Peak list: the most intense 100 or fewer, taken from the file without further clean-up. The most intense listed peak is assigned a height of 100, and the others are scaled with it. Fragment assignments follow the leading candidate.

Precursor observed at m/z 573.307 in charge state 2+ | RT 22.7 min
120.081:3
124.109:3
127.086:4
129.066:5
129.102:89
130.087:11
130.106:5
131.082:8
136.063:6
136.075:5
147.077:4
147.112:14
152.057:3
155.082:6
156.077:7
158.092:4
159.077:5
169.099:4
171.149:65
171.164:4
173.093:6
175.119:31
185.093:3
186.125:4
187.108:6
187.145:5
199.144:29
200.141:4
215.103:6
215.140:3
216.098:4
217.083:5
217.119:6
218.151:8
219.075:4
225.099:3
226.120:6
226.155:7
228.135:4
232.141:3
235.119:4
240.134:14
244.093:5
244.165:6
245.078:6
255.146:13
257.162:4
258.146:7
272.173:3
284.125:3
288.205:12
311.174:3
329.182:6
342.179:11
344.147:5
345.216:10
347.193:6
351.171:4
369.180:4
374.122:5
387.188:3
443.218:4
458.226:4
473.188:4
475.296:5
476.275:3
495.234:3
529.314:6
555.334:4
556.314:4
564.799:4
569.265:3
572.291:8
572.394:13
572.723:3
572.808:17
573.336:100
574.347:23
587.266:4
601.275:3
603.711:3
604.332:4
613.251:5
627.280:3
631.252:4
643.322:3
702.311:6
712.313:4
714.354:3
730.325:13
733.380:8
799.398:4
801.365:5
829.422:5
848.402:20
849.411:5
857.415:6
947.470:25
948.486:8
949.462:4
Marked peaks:
129.10 → y1-H2O
171.15 → a2
199.14 → b2
947.47 → y8
848.40 → y7
147.11 → y1
130.09 → y1-NH3
218.15 → y2
733.38 → y6
329.18 → y3-H2O
347.19 → y3
849.41 → y7 iso1
475.30 → y4
344.15 → int. VDE
130.11 → y1-H2O iso1
374.12 → int. DEE
200.14 → y2-H2O
458.23 → int. EKEA
564.80 → parent-NH3(2+)
443.22 → int. VVDE
604.33 → y5
369.18 → int. EEK-H2O
473.19 → int. VDEE
387.19 → int. EEK
Top hit: VVVDEEKEAK
Match probability: 99%
Modified residues: none
Chemical formula: C49H84N12O19
Calculated monoisotopic mass: 1144.5976 Da
Matched intensity: 38%
Cleavages seen: 8 of 9
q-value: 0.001
Order taken from the database: none

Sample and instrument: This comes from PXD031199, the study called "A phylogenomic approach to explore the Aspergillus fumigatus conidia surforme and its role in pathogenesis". The sample: material: conidial surface peptides (trypsin shaving); medium: potato dextrose agar. Proteolysis was carried out with trypsin. MS instrument: Q Exactive HF.